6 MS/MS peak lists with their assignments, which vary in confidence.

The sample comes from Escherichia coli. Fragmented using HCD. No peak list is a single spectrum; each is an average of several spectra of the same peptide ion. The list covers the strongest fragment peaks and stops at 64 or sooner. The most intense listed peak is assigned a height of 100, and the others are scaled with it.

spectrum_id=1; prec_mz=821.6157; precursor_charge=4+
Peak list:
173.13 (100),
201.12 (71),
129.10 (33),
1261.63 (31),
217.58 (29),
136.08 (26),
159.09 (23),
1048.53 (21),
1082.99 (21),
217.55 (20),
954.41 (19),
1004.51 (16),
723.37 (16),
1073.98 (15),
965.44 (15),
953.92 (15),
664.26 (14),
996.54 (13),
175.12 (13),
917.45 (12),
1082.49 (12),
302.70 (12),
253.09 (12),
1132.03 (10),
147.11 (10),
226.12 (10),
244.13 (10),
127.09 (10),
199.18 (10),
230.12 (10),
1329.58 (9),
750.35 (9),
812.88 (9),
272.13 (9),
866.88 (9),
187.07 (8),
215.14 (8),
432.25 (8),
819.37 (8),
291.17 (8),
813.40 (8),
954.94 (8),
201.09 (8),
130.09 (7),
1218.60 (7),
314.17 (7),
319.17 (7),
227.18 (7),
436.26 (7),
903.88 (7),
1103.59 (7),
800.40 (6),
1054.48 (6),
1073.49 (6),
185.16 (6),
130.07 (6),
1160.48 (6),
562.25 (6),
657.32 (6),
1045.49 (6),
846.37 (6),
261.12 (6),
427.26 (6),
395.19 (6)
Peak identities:
147.11  y(1)
319.17  y(3)
432.25  y(4)
1004.51  y(9)
1103.59  y(10)
1218.60  y(11)
812.88  y(14) 2+
253.09  b(2)
750.35  b(7)
965.44  b(10)
129.10  y(1)-H2O
130.09  y(1)-NH3
244.13  y(2)-H2O
819.37  b(8)-H2O
136.08  imm. Y
159.09  imm. W
Possible sequences:
1. DHPGTEISAGWGSNSYQN[Deamidated]YDVSTQQQLGDK 0.60
2. DHPGTEISAGWGSN[Deamidated]SYQNYDVSTQQQLGDK 0.30
The site of the modification is ambiguous.

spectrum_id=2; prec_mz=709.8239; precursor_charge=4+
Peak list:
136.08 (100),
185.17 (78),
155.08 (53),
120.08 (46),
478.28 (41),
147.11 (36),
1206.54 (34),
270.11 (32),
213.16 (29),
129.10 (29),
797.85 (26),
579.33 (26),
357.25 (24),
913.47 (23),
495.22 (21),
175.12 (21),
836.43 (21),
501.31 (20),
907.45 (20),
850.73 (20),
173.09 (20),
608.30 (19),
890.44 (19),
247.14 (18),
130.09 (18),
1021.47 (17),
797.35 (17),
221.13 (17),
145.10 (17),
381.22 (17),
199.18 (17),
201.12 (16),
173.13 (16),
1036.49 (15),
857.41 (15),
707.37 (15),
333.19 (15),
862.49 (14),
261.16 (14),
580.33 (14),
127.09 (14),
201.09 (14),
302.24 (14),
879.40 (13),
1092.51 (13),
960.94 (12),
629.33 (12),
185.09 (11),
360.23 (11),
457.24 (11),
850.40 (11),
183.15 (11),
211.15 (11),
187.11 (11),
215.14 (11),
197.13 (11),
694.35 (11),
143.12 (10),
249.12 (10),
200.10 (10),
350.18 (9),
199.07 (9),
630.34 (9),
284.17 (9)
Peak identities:
147.11  y(1)
284.17  y(2)
381.22  y(3)
478.28  y(4)
579.33  y(5)
694.35  y(6)
857.41  y(7)
879.40  y(15) 2+
960.94  y(16) 2+
850.40  y(22) 3+
173.09  b(2)
129.10  y(1)-H2O
130.09  y(1)-NH3
797.35  y(14)-NH3 2+
155.08  b(2)-H2O
270.11  b(3)-H2O
145.10  a(2)
360.23  int(FLV)
629.33  int(PN[Deamidated]GFLV)
120.08  imm. F
136.08  imm. Y
580.33  y(5) M+1
630.34  int(PN[Deamidated]GFLV) M+1
797.85  y(14)-NH3 2+ M+1
850.73  y(22) 3+ M+1
Possible sequences:
1. ATDPN[Deamidated]GFLVYFSDHGEEVYDTPPHK 0.90
Chemical formula: C129H178N30O43

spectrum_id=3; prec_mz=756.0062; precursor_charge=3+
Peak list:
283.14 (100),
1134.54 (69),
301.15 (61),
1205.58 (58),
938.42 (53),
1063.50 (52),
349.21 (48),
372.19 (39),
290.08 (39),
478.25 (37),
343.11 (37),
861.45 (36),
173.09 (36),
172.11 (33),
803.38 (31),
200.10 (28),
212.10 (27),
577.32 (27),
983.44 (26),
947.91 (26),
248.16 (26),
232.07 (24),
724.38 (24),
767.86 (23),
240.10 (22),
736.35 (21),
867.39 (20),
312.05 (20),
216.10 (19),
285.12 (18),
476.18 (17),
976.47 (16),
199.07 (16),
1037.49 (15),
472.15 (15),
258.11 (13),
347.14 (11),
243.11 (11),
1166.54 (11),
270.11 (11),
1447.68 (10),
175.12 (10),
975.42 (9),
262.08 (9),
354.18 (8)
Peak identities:
248.16  y(2)
349.21  y(3)
478.25  y(4)
577.32  y(5)
724.38  y(6)
861.45  y(7)
976.47  y(8)
1063.50  y(9)
1134.54  y(10)
1205.58  y(11)
1447.68  y(13)
767.86  y(14) 2+
803.38  y(15) 2+
947.91  y(17) 2+
983.44  y(18) 2+
173.09  b(2)
301.15  b(3)
372.19  b(4)
283.14  b(3)-H2O
354.18  b(4)-H2O
172.11  int(QA-CO)
200.10  int(QA)
232.07  int(AC[Carbamidomethyl])
243.11  int(NQ)
262.08  int(C[Carbamidomethyl]E-CO)
290.08  int(C[Carbamidomethyl]E)
Possible sequences:
1. ATQAC[Carbamidomethyl]EASNQAASDHFVETTK 0.99
Chemical formula: C92H144N28O37S

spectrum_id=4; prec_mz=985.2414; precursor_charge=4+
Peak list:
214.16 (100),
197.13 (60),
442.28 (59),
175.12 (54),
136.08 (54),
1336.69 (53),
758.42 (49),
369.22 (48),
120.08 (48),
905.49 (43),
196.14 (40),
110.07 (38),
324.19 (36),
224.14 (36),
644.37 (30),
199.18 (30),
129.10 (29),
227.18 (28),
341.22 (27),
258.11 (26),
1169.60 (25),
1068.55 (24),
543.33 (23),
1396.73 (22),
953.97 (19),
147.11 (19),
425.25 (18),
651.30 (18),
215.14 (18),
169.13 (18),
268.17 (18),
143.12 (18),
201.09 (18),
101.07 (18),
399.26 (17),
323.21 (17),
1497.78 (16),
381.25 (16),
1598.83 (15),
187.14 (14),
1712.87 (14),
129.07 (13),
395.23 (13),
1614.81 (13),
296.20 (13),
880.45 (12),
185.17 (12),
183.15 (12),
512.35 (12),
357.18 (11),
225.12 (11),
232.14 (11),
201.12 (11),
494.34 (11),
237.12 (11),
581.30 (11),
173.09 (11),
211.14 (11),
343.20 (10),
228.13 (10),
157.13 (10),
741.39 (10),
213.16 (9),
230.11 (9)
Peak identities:
175.12  y(1)
232.14  y(2)
442.28  y(4)
543.33  y(5)
644.37  y(6)
758.42  y(7)
905.49  y(8)
1068.55  y(9)
1169.60  y(10)
1396.73  y(13)
1497.78  y(14)
1598.83  y(15)
1712.87  y(16)
230.11  b(5) 3+
425.25  y(4)-NH3
741.39  y(7)-NH3
228.13  int(GGL)
258.11  int(AEG)
268.17  int(PLG)
341.22  int(QLV)
357.18  int(VAEG)
101.07  imm. Q
110.07  imm. H
120.08  imm. F
136.08  imm. Y
Possible sequences:
1. DC[Carbamidomethyl]RKQLVAEGIAAIQC[Carbamidomethyl]GAFHNTTGGLTYFNTTPLGR 0.90
Chemical formula: C170H269N51O53S2

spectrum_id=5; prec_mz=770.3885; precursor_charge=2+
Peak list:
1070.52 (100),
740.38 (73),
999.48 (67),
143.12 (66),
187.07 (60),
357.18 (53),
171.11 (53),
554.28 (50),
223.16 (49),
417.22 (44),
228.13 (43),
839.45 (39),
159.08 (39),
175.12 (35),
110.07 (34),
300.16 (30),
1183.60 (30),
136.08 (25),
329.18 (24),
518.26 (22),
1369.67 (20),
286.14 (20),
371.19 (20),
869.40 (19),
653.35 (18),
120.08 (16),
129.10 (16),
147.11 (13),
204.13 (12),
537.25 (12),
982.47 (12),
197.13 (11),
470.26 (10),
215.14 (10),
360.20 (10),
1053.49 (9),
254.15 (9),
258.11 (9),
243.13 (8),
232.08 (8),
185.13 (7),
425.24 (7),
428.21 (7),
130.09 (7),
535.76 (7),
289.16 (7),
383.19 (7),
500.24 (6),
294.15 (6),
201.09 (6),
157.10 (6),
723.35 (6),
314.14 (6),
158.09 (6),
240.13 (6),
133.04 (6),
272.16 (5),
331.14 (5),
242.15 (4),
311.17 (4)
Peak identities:
175.12  y(1)
289.16  y(2)
360.20  y(3)
417.22  y(4)
554.28  y(5)
653.35  y(6)
740.38  y(7)
839.45  y(8)
999.48  y(9)
500.24  y(9) 2+
1070.52  y(10)
535.76  y(10) 2+
1183.60  y(11)
1369.67  y(13)
171.11  b(2)
228.13  b(3)
357.18  b(4)
470.26  b(5)
158.09  y(1)-NH3
537.25  y(5)-NH3
723.35  y(7)-NH3
1053.49  y(10)-NH3
143.12  a(2)
329.18  a(4)
129.10  int(VG-CO)
157.10  int(VG)
159.08  int(GE-CO)
185.13  int(IA)
187.07  int(GE)
215.14  int(EI-CO)
232.08  int(AC[Carbamidomethyl])
243.13  int(EI)
286.14  int(VGE)
300.16  int(GEI)
331.14  int(AC[Carbamidomethyl]V)
371.19  int(GEIA)
110.07  imm. H
133.04  imm. C(cam)
Possible sequences:
1. AVGEIAC[Carbamidomethyl]VSVHGANR 0.99
Chemical formula: C63H106N22O21S

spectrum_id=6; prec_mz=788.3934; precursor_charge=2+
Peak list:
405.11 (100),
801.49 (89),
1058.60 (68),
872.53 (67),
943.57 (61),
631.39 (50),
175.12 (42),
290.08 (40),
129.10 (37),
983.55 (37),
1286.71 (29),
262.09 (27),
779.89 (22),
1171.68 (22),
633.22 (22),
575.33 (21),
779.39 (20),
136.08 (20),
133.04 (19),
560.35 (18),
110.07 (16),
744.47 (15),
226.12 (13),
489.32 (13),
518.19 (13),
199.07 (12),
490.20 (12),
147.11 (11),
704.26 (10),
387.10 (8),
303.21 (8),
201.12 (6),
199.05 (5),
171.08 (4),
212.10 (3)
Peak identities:
175.12  y(1)
303.21  y(2)
489.32  y(4)
560.35  y(5)
631.39  y(6)
744.47  y(7)
801.49  y(8)
872.53  y(9)
943.57  y(10)
1058.60  y(11)
1171.68  y(12)
1286.71  y(13)
290.08  b(2)
405.11  b(3)
518.19  b(4)
633.22  b(5)
704.26  b(6)
387.10  b(3)-H2O
133.04  a(1)
262.09  a(2)
490.20  a(4)
779.39  precursor-H2O 2+
779.89  precursor-NH3 2+
Possible sequences:
1. C[Carbamidomethyl]EDLDAAGIAASVKR 0.99
Chemical formula: C64H110N20O24S